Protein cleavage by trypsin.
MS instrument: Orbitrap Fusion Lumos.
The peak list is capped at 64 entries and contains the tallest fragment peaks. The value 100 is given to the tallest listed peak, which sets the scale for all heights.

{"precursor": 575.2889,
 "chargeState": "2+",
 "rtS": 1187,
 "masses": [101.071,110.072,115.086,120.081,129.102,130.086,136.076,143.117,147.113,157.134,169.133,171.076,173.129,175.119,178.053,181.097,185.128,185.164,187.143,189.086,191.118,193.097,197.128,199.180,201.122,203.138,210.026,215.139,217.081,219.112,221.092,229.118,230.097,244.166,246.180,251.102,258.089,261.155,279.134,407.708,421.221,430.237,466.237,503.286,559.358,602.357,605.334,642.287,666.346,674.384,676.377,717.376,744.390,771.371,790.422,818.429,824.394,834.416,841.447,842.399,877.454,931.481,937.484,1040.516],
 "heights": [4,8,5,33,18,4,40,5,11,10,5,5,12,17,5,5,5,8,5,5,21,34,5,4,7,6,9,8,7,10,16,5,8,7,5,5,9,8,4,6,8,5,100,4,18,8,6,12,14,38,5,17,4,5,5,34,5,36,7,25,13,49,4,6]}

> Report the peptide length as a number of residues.
It contains 10 residues.

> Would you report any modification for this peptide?
Yes (carbamidomethylation on C4).

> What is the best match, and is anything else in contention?
FAPC[Carbamidomethyl]DGLLTR - 0.99

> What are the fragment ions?
m/z 120.081: imm(F)
m/z 175.119: y1
m/z 191.118: a2
m/z 219.112: b2
m/z 466.237: y8^2
m/z 559.358: y5
m/z 674.384: y6
m/z 834.416: y7

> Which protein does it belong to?
Fatty acid oxidation complex subunit alpha (fadJ, Q9KT58), residues 690 to 699.

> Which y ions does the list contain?
y1, y5, y6, y7 and y8.

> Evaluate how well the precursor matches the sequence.
The expected m/z is 575.2897, making the error -1.4 ppm.

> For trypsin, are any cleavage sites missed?
No missed cleavages.